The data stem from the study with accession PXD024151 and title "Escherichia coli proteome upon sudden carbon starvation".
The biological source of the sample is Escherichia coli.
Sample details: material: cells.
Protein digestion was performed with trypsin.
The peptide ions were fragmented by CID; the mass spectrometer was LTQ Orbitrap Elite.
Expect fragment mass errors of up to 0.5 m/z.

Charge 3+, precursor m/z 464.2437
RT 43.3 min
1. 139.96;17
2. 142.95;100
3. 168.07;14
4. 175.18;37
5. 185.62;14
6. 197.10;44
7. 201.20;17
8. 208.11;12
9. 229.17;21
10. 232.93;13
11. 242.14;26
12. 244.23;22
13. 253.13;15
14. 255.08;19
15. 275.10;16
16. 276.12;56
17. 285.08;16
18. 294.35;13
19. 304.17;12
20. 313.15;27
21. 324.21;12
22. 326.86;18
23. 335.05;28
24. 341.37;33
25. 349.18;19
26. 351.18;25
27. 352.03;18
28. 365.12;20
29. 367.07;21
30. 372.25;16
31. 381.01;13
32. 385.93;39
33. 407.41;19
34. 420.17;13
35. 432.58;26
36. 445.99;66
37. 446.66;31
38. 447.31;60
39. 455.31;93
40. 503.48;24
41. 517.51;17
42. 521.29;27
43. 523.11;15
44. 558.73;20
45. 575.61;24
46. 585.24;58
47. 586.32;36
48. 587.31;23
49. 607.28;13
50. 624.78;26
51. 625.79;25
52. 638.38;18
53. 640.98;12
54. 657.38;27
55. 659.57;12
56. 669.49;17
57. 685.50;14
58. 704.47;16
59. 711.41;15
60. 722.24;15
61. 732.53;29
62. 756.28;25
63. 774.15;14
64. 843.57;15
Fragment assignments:
175.18	y1
276.12	y2
521.29	y4
722.24	y6
575.61	y10++
624.78	y11++
142.95	b2
242.14	b3
669.49	b7
756.28	b8
Likeliest peptide: AAVDKALSNNMTR
Posterior probability: 99%
Mods: none
Calculated monoisotopic mass: 1389.7034 Da
Precursor mass error: +4.2 ppm
Matched intensity: 22%
Bond coverage: 7 of 12
Protein match: Probable transcriptional regulatory protein YebC (yebC, P0A8A0)
Position in protein: 51-63
Observed mass: 1389.709 Da